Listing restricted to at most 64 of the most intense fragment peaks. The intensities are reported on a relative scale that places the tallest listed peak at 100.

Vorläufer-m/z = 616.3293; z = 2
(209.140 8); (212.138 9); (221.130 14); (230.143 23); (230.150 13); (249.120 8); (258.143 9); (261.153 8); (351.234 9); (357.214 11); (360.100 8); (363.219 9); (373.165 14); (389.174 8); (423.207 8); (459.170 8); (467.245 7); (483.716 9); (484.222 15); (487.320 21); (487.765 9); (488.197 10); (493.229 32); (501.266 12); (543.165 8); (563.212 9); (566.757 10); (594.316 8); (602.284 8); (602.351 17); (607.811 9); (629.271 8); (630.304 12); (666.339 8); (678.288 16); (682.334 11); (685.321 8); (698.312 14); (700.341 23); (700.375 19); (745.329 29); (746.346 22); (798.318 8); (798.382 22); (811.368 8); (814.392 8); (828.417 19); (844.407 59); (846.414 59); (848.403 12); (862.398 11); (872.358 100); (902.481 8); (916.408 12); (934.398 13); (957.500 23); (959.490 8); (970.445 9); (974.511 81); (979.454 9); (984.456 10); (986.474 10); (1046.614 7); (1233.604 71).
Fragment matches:
230.150	a2
258.143	b2
360.100	internal DED
373.165	b6(2+)
459.170	internal DEDV
487.320	y4
487.765	y8(2+)
488.197	internal KDED
501.266	b4
602.351	y5
607.811	precursor-17(2+)
630.304	b5
745.329	b6
828.417	y7-18
844.407	b7
846.414	y7
957.500	b8
974.511	y8
Sequence: (cam)-SLKDEDVLQK
Chance of being right: 0.65
Competing matches: something unlisted [0.35]
Observed mass: 1230.644 Da

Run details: The origin of the sample is Mus musculus. The enzyme used for digestion was trypsin. What were the spectra measured on? timsTOF Pro.